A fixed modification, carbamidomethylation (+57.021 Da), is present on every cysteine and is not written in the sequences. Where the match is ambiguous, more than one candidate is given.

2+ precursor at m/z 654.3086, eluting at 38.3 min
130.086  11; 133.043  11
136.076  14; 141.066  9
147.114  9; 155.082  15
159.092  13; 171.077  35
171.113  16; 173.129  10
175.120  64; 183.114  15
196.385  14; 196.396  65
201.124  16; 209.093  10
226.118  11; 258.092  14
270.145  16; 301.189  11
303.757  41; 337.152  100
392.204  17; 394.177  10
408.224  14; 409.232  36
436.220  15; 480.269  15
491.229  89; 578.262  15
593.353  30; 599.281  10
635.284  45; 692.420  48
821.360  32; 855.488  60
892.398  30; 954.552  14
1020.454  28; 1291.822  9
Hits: {"SSLGAAWGSPCSK": 0.98}
Modified residues: only the fixed ones | Elemental formula: C55H86N16O19S | Theoretical neutral mass: 1306.5976 Da | Precursor error: +3.9 ppm | Share of listed intensity explained: 30% | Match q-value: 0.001 | Taxon: Equus caballus | Precursor neutral mass: 1306.603 Da | Stretches of unproven order: S1-L3, G4-A5, C11-S12
Peak identities:
m/z 147.114: y1
m/z 394.177: y3
m/z 491.229: y4
m/z 578.262: y5
m/z 635.284: y6
m/z 821.360: y7
m/z 892.398: y8
m/z 1020.454: y10
m/z 130.086: y1-NH3
m/z 270.145: b3-H2O
m/z 133.043: immonium C(cam)
m/z 159.092: immonium W

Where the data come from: This one is from Equus caballus. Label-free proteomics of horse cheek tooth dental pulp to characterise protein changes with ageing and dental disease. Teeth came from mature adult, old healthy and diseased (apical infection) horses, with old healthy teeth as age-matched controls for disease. Conditions of this sample: material: dental pulp of cheek tooth; extract: guanidine hydrochloride extract. Protein cleavage by trypsin. Recorded on Q Exactive HF.